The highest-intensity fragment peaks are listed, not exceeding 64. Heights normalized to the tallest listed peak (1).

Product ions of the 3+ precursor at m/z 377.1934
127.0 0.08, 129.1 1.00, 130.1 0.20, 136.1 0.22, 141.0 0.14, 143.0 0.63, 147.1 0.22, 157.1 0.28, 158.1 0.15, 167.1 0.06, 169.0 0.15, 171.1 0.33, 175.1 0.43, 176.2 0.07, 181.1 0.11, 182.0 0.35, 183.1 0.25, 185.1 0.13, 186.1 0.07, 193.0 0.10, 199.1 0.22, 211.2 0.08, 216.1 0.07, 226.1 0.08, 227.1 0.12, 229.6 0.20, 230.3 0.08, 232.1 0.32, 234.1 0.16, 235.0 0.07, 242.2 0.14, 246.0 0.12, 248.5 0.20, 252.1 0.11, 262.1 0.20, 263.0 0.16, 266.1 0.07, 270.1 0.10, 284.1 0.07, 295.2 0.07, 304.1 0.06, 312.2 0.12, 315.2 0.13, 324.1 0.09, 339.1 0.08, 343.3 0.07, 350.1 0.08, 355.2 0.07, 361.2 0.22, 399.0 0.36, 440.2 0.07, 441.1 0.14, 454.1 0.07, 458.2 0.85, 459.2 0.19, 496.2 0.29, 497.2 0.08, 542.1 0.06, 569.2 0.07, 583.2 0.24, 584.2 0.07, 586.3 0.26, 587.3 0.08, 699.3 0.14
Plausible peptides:
- DM(ox)APLKPEGR [almost certain]
PTMs: oxidation on M2
Calculated monoisotopic mass: 1128.5597 Da
Share of listed intensity explained: 31%
Bond coverage: 7 of 9
Source protein: Rab3 GTPase-activating protein catalytic subunit (Fragments) (Rab3gap1, P69735)
Organism: Rattus norvegicus
Measured neutral mass: 1128.558 Da
Order not fixed by the main ion series: D1-A3
Assignments: y4 at 458.2, y1 at 175.1, y7++ at 399.0, y2 at 232.1, y1-H2O at 157.1, y5 at 586.3, y3 at 361.2, y4++ at 229.6, y4 M+1 at 459.2, y6 at 699.3, y3++ at 181.1, y5 M+1 at 587.3, y6++ at 350.1, y4-H2O at 440.2

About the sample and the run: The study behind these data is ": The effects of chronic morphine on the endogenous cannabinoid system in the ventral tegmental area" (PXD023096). Sample origin: Rattus norvegicus. Experimental condition: strain: Sprague Dawley; material: ventral tegmental area tissue; extract: RIPA lysate, SDS-PAGE in-gel trypsin digest. Spectra from Orbitrap Fusion Lumos. Fragment m/z values are accurate only to about 0.5.